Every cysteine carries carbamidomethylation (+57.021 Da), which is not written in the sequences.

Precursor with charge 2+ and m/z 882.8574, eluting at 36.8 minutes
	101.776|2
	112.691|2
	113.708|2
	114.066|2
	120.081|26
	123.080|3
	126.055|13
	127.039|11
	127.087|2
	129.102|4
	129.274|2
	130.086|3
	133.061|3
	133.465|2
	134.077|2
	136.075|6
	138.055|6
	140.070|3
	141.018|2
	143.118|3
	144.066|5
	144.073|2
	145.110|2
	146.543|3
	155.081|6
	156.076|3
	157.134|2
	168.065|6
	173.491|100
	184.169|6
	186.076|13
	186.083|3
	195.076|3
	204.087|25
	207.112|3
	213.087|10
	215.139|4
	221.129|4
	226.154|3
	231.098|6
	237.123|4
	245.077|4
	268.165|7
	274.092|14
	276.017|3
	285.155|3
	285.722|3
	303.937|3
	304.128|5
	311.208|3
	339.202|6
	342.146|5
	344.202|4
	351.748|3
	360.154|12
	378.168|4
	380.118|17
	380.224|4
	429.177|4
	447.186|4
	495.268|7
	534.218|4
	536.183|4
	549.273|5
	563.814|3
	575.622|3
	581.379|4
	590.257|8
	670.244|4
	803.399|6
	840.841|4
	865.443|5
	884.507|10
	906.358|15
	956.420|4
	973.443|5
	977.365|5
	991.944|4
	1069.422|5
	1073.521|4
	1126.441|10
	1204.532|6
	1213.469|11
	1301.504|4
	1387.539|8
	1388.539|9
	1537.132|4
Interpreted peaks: 237.123 y2 +FA | 590.257 y5 +HTD | 906.358 y9 | 1069.422 y10 +Y | 1126.441 y11 +G | 1213.469 y12 +S | 1387.539 y14 +SS | 231.098 b2 +ET | 378.168 b3 +F | 213.087 b2-H2O | 360.154 b3-H2O | 447.186 b4-H2O | 534.218 b5-H2O | 120.081 imm(F) | 136.075 imm(Y) | 1388.539 y14 13C
Peptide call: ETFSSSGYGGSDHTDFA - 99%
Modified residues: none | Chemical formula: C75H101N19O31 | Theoretical neutral mass: 1763.6911 Da | Intensity explained: 24% | Bond coverage: 8 of 16 | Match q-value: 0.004 | Cleavage: one end was not made by the enzyme | Stretches of unproven order: E1-T2, G9-D12, H13-D15, F16-A17

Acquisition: Proteolysis was carried out with trypsin. Instrument = Orbitrap Fusion; fragmentation = HCD.